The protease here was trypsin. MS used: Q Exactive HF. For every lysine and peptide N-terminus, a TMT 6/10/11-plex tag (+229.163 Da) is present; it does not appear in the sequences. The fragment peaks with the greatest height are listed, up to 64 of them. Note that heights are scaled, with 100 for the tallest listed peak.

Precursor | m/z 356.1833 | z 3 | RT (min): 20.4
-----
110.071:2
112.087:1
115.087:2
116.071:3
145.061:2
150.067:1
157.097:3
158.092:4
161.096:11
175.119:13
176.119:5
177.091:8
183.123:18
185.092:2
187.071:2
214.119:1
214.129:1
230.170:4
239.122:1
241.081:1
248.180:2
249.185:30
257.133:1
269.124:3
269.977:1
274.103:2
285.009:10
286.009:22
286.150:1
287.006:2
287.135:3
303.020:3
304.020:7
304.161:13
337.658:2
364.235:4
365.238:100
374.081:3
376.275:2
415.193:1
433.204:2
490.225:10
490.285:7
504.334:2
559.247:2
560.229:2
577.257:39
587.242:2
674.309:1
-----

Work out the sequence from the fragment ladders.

The neutral mass of the precursor (m/z 356.1833, 3+) is 1065.528 Da.

y series, read from the C-terminus, starting from water plus a proton (19.018):
y1 175.119: +156.101 = R
y2 304.161: +129.042 = E
y3 433.204: +129.043 = E
y4 490.225: +57.021 = G
y5 577.257: +87.032 = S
y6 674.309: +97.052 = P
From the final y ion to the full peptide (MH+): 392.23 = Y with the terminal +229.16

We match the spectrum to YPSGEER, calculated mass 1065.529 Da.

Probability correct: 0.99
Labelled peaks: imm. R-NH3 (112.087), internal SG (145.061), internal PS-CO (157.097), y1-NH3 (158.092), y1 (175.119), internal PS (185.092), internal GE (187.071), intact tag (230.170), internal SGE (274.103), y2-H2O (286.150), y2-NH3 (287.135), y2 (304.161), y6 2+ (337.658), a1 (365.238), y3-H2O (415.193), y3 (433.204), y4 (490.225), b2 (490.285), y5-H2O (559.247), y5-NH3 (560.229), y5 (577.257), y6 (674.309)